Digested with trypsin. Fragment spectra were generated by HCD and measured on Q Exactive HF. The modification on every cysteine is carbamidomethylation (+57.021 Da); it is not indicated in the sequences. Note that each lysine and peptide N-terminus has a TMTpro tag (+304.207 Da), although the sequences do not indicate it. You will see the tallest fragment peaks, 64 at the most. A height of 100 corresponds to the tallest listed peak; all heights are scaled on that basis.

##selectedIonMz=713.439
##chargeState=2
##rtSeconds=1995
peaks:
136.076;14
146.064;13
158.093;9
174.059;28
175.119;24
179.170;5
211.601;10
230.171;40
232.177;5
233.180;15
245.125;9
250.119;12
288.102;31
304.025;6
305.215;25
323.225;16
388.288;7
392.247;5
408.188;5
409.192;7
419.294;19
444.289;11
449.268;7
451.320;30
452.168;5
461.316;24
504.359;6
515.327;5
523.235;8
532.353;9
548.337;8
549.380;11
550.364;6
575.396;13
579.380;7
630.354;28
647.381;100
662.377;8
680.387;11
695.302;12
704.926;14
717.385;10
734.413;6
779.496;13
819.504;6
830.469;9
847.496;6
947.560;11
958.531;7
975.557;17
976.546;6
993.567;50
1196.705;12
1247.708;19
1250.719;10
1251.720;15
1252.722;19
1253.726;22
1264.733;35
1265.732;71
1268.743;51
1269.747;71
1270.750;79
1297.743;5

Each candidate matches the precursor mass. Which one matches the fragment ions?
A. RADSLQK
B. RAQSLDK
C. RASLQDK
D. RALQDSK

A, peptide RADSLQK. A count of matched b and y ions gives 9 for A, 4 for B, 4 for C and 4 for D.

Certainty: confident
Matched peaks:
whole tag	305.215
y1	451.320
b1	461.316
a2	504.359
b2-NH3	515.327
b2	532.353
y2	579.380
b3-NH3	630.354
b3	647.381
p-NH3^2	704.926
b4-NH3	717.385
b4	734.413
y4	779.496
a5	819.504
b5-NH3	830.469
b5	847.496
a6	947.560
b6-NH3	958.531
b6	975.557